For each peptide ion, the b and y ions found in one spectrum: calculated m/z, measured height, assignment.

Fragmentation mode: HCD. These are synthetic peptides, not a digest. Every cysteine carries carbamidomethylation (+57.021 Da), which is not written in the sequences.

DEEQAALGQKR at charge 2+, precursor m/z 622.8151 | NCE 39
175.119 (0.450) y1;
245.077 (0.790) b2;
301.193 (0.050) y5 2+;
303.214 (0.100) y2;
336.711 (0.040) y6 2+;
372.230 (0.040) y7 2+;
374.119 (0.240) b3;
431.272 (0.060) y3;
436.259 (0.010) y8 2+;
488.294 (0.740) y4;
500.780 (0.020) y9 2+;
502.178 (0.060) b4;
573.215 (0.090) b5;
601.378 (0.610) y5;
644.252 (0.020) b6;
672.415 (0.910) y6;
743.452 (1.000) y7;
871.511 (0.350) y8;
1000.553 (0.180) y9

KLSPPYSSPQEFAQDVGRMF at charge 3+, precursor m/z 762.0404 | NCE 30
166.086 (0.310) y1;
242.186 (0.090) b2;
297.127 (0.100) y2;
329.218 (0.440) b3;
426.271 (0.060) b4;
426.705 (0.060) y7 2+;
453.228 (0.100) y3;
479.256 (0.060) b9 2+;
510.249 (0.870) y4;
523.324 (0.040) b5;
535.758 (0.030) y9 2+;
543.285 (0.190) b10 2+;
607.806 (0.410) b11 2+;
609.318 (0.800) y5;
681.340 (0.290) b12 2+;
686.387 (0.150) b6;
712.835 (0.250) y12 2+;
716.859 (0.180) b13 2+;
724.345 (1.000) y6;
773.419 (0.190) b7;
780.888 (0.040) b14 2+;
838.402 (0.030) b15 2+;
852.403 (0.930) y7;
860.451 (0.590) b8;
923.440 (0.840) y8;
957.504 (0.030) b9;
978.451 (0.160) y17 2+;
994.497 (0.110) b18 2+;
1060.017 (0.080) b19 2+;
1070.509 (0.360) y9;
1085.563 (0.210) b10;
1199.551 (0.190) y10;
1214.605 (0.250) b11;
1361.674 (0.050) b12

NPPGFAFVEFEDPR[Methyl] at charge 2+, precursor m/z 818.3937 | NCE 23
212.103 (0.130) b2;
286.187 (1.000) y2;
309.156 (0.040) b3;
401.214 (0.020) y3;
513.246 (0.040) b5;
584.283 (0.060) b6;
677.325 (0.020) y5;
712.846 (0.270) y12 2+;
731.351 (0.020) b7;
761.372 (0.540) y13 2+;
806.368 (0.090) y6;
830.420 (0.020) b8;
905.436 (0.080) y7;
959.462 (0.020) b9;
1052.505 (0.150) y8;
1123.542 (0.110) y9;
1270.610 (0.020) y10;
1327.632 (0.070) y11;
1350.600 (0.320) b12;
1424.684 (0.340) y12

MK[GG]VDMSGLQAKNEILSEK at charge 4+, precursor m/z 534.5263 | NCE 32
147.113 (0.590) y1;
276.155 (0.150) y2;
363.187 (0.690) y3;
374.186 (0.180) b2;
473.254 (0.260) b3;
476.271 (1.000) y4;
516.290 (0.300) y9 2+;
580.320 (0.340) y10 2+;
588.281 (0.470) b4;
589.356 (0.220) y5;
636.862 (0.280) y11 2+;
665.372 (0.700) y12 2+;
708.888 (0.820) y13 2+;
719.321 (0.350) b5;
773.871 (0.130) b13 2+;
774.409 (0.280) y14 2+;
831.922 (0.130) y15 2+;
832.441 (0.540) y7;
863.375 (0.410) b7;
960.536 (0.260) y8;
1031.573 (0.280) y9;
1159.632 (0.100) y10

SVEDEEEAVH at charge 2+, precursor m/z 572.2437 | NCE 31
156.077 (0.900) y1;
187.108 (0.720) b2;
255.145 (0.200) y2;
316.150 (0.090) b3;
326.182 (0.230) y3;
455.225 (0.270) y4;
584.267 (0.180) y5;
713.310 (0.140) y6;
828.337 (0.470) y7;
957.380 (1.000) y8

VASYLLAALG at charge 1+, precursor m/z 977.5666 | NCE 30
171.113 (0.198) b2;
258.145 (0.302) b3;
331.198 (0.244) y4;
421.208 (0.314) b4;
534.292 (1.000) b5;
647.376 (0.732) b6;
718.413 (1.000) b7;
789.451 (0.628) b8

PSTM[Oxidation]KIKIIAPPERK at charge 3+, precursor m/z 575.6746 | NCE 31
147.113 (0.160) y1;
185.092 (0.110) b2;
286.140 (0.030) b3;
303.214 (0.050) y2;
313.685 (0.490) y5 2+;
349.203 (0.100) y6 2+;
401.728 (0.120) b7 2+;
458.270 (0.260) b8 2+;
462.287 (0.050) y8 2+;
514.812 (0.280) b9 2+;
526.335 (0.030) y9 2+;
529.309 (0.190) y4;
550.331 (0.490) b10 2+;
561.270 (0.060) b5;
626.362 (1.000) y5;
674.354 (0.090) b6;
697.399 (0.540) y6;
770.966 (0.100) y13 2+;
802.449 (0.060) b7;
810.483 (0.320) y7;
814.482 (0.160) y14 2+;
915.533 (0.070) b8;
923.567 (0.110) y8;
1028.617 (0.030) b9;
1051.662 (0.030) y9;
1099.654 (0.050) b10

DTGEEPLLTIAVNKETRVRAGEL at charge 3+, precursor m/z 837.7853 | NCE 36
132.102 (0.060) y1;
217.082 (0.180) b2;
274.103 (0.060) b3;
403.146 (0.140) b4;
451.264 (0.020) y8 2+;
532.189 (0.060) b5;
686.389 (0.070) y12 2+;
721.907 (0.180) y13 2+;
778.449 (0.160) y14 2+;
800.474 (0.050) y7;
828.973 (0.440) y15 2+;
885.515 (0.270) y16 2+;
901.521 (0.040) y8;
942.057 (0.110) y17 2+;
990.584 (1.000) y18 2+;
1055.105 (0.170) y19 2+;
1119.626 (0.050) y20 2+;
1148.137 (0.120) y21 2+

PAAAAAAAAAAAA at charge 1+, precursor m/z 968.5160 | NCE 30
169.097 (0.050) b2;
240.134 (0.210) b3;
311.171 (0.490) b4;
382.208 (0.640) b5;
453.246 (0.780) b6;
524.283 (0.970) b7;
595.320 (1.000) b8;
666.357 (0.900) b9;
737.394 (0.610) b10;
808.431 (0.230) b11;
879.468 (0.060) b12

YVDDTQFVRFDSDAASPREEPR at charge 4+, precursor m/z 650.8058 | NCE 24
263.139 (0.118) b2;
272.172 (0.075) y2;
378.166 (0.021) b3;
506.762 (0.043) y9 2+;
544.929 (0.011) y14 3+;
607.792 (0.021) y11 2+;
626.975 (0.021) y16 3+;
669.661 (0.032) y17 3+;
703.343 (0.065) y18 3+;
741.686 (0.086) y19 3+;
780.028 (1.000) y20 3+;
813.051 (0.129) y21 3+

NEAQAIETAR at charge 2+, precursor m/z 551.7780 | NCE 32
175.119 (0.080) y1;
244.093 (0.620) b2;
246.156 (0.030) y2;
315.130 (0.310) b3;
347.204 (0.150) y3;
443.188 (0.050) b4;
476.246 (0.370) y4;
514.226 (0.060) b5;
589.330 (0.450) y5;
660.367 (0.830) y6;
788.426 (0.650) y7;
859.463 (1.000) y8;
988.506 (0.020) y9

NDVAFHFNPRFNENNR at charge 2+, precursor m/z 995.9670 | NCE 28
175.119 (0.028) y1;
329.146 (0.014) b3;
400.183 (0.014) b4;
403.205 (0.056) y3;
684.310 (0.042) b6;
722.845 (0.056) y11 2+;
793.359 (0.042) y6;
796.379 (0.028) y12 2+;
831.378 (0.042) b7;
831.898 (0.042) y13 2+;
881.432 (1.000) y14 2+;
945.421 (0.056) b8;
1046.513 (0.042) y8;
1588.729 (0.028) b13

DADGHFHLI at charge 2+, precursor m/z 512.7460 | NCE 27
132.102 (0.120) y1;
187.071 (0.280) b2;
245.186 (0.290) y2;
302.098 (0.080) b3;
333.690 (0.060) y5 2+;
362.200 (0.150) y6 2+;
382.245 (0.110) y3;
390.657 (0.640) b7 2+;
419.714 (0.310) y7 2+;
447.199 (0.470) b8 2+;
455.233 (0.190) y8 2+;
496.179 (0.110) b5;
529.313 (0.120) y4;
643.247 (0.140) b6;
666.372 (0.090) y5;
723.394 (0.160) y6;
780.306 (1.000) b7;
838.421 (0.330) y7;
893.390 (0.130) b8

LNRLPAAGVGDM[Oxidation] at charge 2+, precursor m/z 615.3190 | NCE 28
166.053 (0.990) y1;
228.134 (0.040) b2;
281.080 (0.390) y2;
338.102 (0.810) y3;
384.235 (0.220) b3;
397.238 (0.070) b8 2+;
437.170 (0.180) y4;
446.772 (0.060) b9 2+;
475.283 (0.020) b10 2+;
494.192 (0.300) y5;
497.319 (0.520) b4;
532.796 (0.090) b11 2+;
565.229 (0.220) y6;
594.372 (0.060) b5;
636.266 (0.040) y7;
665.409 (0.280) b6;
733.319 (0.410) y8;
736.446 (0.510) b7;
793.468 (0.290) b8;
846.403 (0.060) y9;
892.536 (1.000) b9;
949.558 (0.310) b10;
1002.504 (0.060) y10;
1064.585 (0.370) b11;
1116.547 (0.020) y11